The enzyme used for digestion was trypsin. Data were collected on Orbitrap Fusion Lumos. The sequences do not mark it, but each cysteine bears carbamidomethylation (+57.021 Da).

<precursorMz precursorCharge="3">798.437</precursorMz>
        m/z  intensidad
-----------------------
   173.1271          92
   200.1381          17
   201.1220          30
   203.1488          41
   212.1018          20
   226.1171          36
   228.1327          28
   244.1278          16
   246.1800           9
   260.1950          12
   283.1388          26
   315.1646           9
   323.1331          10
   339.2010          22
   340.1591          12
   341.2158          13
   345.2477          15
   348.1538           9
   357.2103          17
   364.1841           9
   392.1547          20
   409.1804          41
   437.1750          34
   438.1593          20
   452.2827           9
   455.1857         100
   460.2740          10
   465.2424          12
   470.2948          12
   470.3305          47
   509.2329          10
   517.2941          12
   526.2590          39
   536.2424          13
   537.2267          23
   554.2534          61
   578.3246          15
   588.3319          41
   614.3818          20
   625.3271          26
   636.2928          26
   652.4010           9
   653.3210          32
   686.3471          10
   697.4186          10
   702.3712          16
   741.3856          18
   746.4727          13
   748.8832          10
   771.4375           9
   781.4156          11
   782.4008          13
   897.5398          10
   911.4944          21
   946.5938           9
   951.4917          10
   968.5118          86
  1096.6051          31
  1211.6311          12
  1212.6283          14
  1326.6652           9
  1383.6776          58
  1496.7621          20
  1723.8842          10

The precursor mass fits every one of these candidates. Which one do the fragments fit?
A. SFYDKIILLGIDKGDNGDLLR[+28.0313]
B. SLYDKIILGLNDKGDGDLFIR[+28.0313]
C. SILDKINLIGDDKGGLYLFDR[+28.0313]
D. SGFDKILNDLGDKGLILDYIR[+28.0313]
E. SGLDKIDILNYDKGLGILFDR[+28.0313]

The answer is SILDKINLIGDDKGGLYLFDR[+28.0313], option C. b and y ions matched in the spectrum: 1 for A, 3 for B, 15 for C, 2 for D and 3 for E.

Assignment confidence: fairly high, 90%
Marked peaks:
a2: 173.1271
b2: 201.1220
y1: 203.1488
internal GGL: 228.1327
internal INL: 341.2158
internal LDK: 357.2103
y3: 465.2424
internal ILDK: 470.2948
y4: 578.3246
b6-H2O: 652.4010
y5: 741.3856
y13 2+: 748.8832
b8: 897.5398
y7: 911.4944
y8-NH3: 951.4917
y8: 968.5118
y9: 1096.6051
y10: 1211.6311
y10 isotope: 1212.6283
y11: 1326.6652
y12: 1383.6776
y13: 1496.7621
y15: 1723.8842